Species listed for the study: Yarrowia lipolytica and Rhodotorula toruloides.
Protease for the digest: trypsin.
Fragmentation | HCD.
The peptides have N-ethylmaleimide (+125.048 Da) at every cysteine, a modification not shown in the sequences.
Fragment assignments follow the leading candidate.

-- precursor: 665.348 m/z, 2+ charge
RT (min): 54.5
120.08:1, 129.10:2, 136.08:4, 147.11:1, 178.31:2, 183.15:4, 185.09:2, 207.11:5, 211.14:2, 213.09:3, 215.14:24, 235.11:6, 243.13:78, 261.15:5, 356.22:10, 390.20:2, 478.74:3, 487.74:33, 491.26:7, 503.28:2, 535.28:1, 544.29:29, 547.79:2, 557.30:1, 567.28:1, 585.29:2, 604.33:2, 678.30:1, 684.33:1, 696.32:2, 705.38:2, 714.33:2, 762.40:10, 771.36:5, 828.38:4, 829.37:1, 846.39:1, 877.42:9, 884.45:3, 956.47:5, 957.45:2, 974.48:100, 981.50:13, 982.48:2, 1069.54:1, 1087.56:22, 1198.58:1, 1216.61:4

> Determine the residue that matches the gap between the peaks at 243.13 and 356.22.
The interval measures 113.09 and matches leucine or isoleucine (L/I), residue mass 113.08.

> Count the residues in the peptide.
It contains 12 residues.

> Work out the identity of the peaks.
y(9): 974.48
b(2): 243.13
y(9)++: 487.74
y(10)++: 544.29
a(2): 215.14
y(10): 1087.56
b(3): 356.22
y(7): 762.40
y(8): 877.42
y(9)-H2O: 956.47
y(2): 261.15
y(11): 1216.61
int LP-CO: 183.15
y(9)-H2O++: 478.74
int PD: 213.09
y(9)-NH3: 957.45
int PDGTTL: 585.29
y(5): 604.33
int LP: 211.14
y(3): 390.20
y(6): 705.38
y(1)-H2O: 129.10
y(4): 503.28
int PD-CO: 185.09
b(10): 1069.54
y(10)-H2O++: 535.28
y(11)-H2O: 1198.58
y(1): 147.11

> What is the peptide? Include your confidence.
IELPDGTTLENK [0.99]
Probably mixed in: AYLPISYTSSAR (2+, m/z 664.84): b(2) 235.11, y(6) 684.33, y(7) 771.36, y(8) 884.45, y(9) 981.50